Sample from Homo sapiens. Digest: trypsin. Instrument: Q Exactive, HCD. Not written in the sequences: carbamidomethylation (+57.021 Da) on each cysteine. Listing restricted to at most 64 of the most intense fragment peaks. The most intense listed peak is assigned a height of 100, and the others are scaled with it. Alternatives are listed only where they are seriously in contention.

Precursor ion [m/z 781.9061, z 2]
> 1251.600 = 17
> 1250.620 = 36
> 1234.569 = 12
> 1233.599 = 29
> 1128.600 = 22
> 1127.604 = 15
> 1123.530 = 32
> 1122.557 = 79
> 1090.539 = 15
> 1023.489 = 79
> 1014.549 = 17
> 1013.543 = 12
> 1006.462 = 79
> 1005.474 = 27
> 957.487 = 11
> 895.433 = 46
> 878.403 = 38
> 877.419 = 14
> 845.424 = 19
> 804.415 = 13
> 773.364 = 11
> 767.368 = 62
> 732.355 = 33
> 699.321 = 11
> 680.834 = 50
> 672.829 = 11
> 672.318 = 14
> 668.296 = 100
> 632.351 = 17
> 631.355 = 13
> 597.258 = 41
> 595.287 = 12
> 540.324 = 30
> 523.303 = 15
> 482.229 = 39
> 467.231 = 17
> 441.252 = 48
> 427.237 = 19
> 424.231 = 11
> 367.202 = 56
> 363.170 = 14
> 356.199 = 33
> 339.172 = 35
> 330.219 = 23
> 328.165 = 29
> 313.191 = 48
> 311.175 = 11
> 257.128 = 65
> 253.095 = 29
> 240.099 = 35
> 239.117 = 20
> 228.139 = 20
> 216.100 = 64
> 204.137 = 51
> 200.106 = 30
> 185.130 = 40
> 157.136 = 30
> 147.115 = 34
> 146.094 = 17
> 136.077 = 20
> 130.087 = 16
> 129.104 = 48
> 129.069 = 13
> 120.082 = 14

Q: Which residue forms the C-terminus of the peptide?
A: Residue: lysine (K).

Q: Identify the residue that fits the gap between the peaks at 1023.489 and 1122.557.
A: A gap of 99.068 fits valine (V), residue mass 99.068.

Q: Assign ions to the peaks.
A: 147.115 = y1, 204.137 = y2, 367.202 = y3, 482.229 = y4, 597.258 = y5, 668.296 = y6, 767.368 = y7, 895.433 = y8, 1023.489 = y9, 1122.557 = y10, 1250.620 = y11, 185.130 = b2, 313.191 = b3, 441.252 = b4, 540.324 = b5, 129.104 = y1-H2O, 130.087 = y1-NH3, 877.419 = y8-H2O, 878.403 = y8-NH3, 1005.474 = y9-H2O, 1006.462 = y9-NH3, 1233.599 = y11-NH3, 680.834 = y12-H2O^2, 157.136 = a2, 200.106 = internal AQ, 228.139 = internal QV, 257.128 = internal QQ, 328.165 = internal AQQ, 356.199 = internal QQV, 427.237 = internal AQQV, 136.077 = Imm-Y

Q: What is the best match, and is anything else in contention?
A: LAQQVQQVADDYGK
How sure: firm, 99%
Next best: -

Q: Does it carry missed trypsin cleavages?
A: There are none.

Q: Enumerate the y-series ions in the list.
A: y1, y2, y3, y4, y5, y6, y7, y8, y9, y10 and y11.

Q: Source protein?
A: Probable ATP-dependent RNA helicase DDX17 (DDX17, Q92841), residues 256 to 269.

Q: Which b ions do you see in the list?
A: b2, b3, b4 and b5.